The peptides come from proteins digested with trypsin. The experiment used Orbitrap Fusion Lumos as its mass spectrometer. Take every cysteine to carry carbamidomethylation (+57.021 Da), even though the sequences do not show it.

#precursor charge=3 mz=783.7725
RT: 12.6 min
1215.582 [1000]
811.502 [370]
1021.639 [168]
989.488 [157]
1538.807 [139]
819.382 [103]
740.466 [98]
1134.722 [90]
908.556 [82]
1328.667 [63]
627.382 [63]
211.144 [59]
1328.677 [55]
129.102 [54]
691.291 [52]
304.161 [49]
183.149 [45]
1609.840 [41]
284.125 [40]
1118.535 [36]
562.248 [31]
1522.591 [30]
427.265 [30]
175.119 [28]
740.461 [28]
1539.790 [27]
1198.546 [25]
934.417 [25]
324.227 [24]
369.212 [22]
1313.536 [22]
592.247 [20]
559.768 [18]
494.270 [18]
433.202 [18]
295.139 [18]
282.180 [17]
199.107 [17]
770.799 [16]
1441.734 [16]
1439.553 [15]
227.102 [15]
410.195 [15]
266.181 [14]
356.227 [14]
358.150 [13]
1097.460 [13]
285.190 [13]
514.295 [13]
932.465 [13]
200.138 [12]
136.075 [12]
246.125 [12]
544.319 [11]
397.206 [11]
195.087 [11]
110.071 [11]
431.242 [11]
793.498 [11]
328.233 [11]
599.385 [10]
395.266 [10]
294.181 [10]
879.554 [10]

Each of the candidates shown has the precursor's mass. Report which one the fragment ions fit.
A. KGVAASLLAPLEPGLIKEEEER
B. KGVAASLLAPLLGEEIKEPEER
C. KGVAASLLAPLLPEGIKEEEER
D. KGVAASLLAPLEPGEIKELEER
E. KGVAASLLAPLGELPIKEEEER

Candidate C: KGVAASLLAPLLPEGIKEEEER. Matched b and y ions: 21 for A, 18 for B, 26 for C, 16 for D and 21 for E.

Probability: 99%
What each peak is: 175.119: y1, 183.149: internal PL-CO, 199.107: internal PE-CO, 211.144: internal PL, 227.102: internal PE, 282.180: internal LAP, 284.125: internal PEG, 285.190: b3, 304.161: y2, 324.227: internal PLL, 328.233: a4, 356.227: b4, 395.266: internal LLAP, 397.206: internal LPEG, 410.195: y6++, 427.265: b5, 433.202: y3, 514.295: b6, 559.768: y9++, 562.248: y4, 599.385: a7, 627.382: b7, 691.291: y5, 740.466: b8, 793.498: b9-H2O, 811.502: b9, 819.382: y6, 908.556: b10, 932.465: y7, 989.488: y8, 1021.639: b11, 1118.535: y9, 1134.722: b12, 1198.546: y10-NH3, 1215.582: y10, 1328.667: y11, 1441.734: y12, 1538.807: y13, 1609.840: y14